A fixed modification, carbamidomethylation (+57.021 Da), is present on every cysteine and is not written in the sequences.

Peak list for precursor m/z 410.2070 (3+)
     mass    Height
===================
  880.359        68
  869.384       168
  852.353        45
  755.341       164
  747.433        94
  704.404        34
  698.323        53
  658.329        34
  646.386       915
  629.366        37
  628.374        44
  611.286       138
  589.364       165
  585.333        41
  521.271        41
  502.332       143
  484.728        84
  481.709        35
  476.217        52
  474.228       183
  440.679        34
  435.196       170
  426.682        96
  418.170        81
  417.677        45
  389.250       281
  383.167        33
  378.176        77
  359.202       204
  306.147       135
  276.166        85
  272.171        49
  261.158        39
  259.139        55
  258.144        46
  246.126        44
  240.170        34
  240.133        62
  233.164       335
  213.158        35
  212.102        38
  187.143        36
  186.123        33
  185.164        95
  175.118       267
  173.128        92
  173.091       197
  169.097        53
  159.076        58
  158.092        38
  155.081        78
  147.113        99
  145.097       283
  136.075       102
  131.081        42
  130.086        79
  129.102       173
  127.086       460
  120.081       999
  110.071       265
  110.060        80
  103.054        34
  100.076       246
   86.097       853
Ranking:
#1 FIVNGSHDSPR, 0.99
Modifications: none; Calculated mass: 1227.5996 Da; Precursor mass error: -0.4 ppm; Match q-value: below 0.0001; Protein: Eukaryotic translation initiation factor 5 (MEDL_11671, A0A8S3QMP5)
Interpreted peaks: 175.118 [y1], 272.171 [y2], 359.202 [y3], 474.228 [y4], 611.286 [y5], 306.147 [y5++], 698.323 [y6], 755.341 [y7], 378.176 [y7++], 869.384 [y8], 435.196 [y8++], 484.728 [y9++], 261.158 [b2], 158.092 [y1-NH3], 852.353 [y8-NH3], 426.682 [y8-NH3++], 476.217 [y9-NH3++], 233.164 [a2], 185.164 [internal-IV-CO], 213.158 [internal-IV], 86.097 [immonium L/I], 110.071 [immonium H], 120.081 [immonium F]
Likely interfering peptide: ATGSLLTR, charge 2, m/z 409.74; its peaks: 173.091 [b2], 276.166 [y2], 389.250 [y3], 502.332 [y4], 589.364 [y5], 646.386 [y6], 747.433 [y7]

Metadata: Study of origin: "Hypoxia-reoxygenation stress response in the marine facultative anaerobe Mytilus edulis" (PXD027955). Species sampled: Mytilus edulis. The sample: material: digestive gland mitochondria; extract: phosphoprotein enrichment; treatment: hypoxia-reoxygenation (10 min anoxia, 15 min reoxygenation). Proteins were subjected to digestion with trypsin. MS/MS acquired on Q Exactive.